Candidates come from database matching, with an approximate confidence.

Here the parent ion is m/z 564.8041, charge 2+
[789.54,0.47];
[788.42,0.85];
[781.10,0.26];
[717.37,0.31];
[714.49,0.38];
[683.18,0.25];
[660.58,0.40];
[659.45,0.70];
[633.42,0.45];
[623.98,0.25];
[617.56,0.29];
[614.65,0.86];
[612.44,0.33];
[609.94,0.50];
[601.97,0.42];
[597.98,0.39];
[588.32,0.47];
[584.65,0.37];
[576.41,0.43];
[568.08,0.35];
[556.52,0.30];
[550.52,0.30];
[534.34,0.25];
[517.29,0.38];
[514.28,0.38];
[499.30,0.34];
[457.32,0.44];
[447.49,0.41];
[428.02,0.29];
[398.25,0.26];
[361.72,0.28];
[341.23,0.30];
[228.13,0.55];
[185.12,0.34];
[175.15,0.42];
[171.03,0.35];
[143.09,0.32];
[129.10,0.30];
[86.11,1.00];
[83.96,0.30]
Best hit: LGGIEAAVENR (high, 99%)
Chemical formula: C47H81N15O17
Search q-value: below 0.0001
Species: Toxoplasma gondii
Measured neutral mass: 1127.594 Da
Annotated peaks:
788.42 y7
659.45 y6
228.13 b3
588.32 y5
789.54 y7 M+1
175.15 y1
517.29 y4
171.03 b2
612.44 b7
143.09 a2
341.23 b4

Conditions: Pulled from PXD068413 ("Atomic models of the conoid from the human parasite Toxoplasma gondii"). Derived from Toxoplasma gondii. The enzyme used for digestion was trypsin. Data acquired on Orbitrap Eclipse. MS2 resolution: low (0.5 m/z tolerance).